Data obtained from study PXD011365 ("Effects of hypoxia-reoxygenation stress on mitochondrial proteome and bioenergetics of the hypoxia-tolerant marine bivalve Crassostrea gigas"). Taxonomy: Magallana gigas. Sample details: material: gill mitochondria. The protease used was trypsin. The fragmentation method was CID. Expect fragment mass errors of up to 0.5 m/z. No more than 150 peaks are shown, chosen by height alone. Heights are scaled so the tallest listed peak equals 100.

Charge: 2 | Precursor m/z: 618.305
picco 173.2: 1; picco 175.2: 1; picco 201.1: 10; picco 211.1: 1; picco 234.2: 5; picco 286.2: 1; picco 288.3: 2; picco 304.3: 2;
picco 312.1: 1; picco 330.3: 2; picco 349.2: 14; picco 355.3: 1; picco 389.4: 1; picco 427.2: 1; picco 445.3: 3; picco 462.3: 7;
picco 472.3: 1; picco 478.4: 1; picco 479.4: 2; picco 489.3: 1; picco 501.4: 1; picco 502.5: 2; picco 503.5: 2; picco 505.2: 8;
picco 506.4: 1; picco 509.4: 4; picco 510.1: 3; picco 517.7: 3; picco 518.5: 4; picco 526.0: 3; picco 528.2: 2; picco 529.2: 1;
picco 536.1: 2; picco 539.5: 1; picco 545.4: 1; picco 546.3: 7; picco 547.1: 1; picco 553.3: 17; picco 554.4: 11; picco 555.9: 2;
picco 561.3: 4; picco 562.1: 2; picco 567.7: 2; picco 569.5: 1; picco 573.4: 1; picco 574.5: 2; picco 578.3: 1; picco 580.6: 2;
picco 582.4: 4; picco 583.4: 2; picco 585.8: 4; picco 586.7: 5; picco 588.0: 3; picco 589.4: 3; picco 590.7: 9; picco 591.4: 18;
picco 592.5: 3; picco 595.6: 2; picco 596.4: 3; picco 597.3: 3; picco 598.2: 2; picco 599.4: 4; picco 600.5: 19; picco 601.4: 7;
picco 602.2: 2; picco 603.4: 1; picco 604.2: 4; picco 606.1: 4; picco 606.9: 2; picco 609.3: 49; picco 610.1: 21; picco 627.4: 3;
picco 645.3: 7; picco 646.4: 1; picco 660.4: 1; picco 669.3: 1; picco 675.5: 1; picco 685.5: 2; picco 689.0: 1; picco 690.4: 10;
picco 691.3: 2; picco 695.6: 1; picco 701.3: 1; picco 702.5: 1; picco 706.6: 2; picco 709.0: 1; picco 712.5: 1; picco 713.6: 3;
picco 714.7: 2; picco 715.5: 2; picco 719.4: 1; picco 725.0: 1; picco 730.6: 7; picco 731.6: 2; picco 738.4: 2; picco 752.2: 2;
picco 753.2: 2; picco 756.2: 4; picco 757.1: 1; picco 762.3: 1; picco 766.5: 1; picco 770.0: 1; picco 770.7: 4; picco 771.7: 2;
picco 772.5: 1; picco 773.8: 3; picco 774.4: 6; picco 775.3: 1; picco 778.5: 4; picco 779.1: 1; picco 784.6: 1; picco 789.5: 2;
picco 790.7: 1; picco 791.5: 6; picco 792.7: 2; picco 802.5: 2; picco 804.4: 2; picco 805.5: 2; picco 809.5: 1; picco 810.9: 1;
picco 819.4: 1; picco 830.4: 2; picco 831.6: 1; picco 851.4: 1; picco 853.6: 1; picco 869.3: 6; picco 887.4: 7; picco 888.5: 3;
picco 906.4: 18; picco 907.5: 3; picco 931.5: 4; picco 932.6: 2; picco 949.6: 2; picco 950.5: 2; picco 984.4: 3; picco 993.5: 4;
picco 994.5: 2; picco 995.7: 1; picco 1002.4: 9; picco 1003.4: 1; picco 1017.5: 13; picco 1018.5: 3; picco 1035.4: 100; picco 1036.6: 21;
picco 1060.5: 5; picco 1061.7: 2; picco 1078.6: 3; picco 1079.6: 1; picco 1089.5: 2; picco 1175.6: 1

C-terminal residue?
That is lysine (K).

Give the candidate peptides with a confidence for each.
* TVEDTVEIDSK [almost certain]

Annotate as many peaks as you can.
y2+ at 234.2; y3+ at 349.2; y4+ at 462.3; y5+ at 591.4; y6+ at 690.4; y7+ at 791.5; y8+ at 906.4; y9+ at 1035.4; b2+ at 201.1; b3+ at 330.3; b5+ at 546.3; b6+ at 645.3; b8+ at 887.4; b9+ at 1002.4; y9-H2O+ at 1017.5; b5-H2O+ at 528.2; b6-H2O+ at 627.4; b9-H2O+ at 984.4; precursor-H2O++ at 609.3; y5+ M+1 at 592.5; b6+ M+1 at 646.4; y6+ M+1 at 691.3; y7+ M+1 at 792.7; y8+ M+1 at 907.5; b9+ M+1 at 1003.4; y9+ M+1 at 1036.6

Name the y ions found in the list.
y2, y3, y4, y5, y6, y7, y8 and y9.

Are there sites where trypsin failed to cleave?
It has none.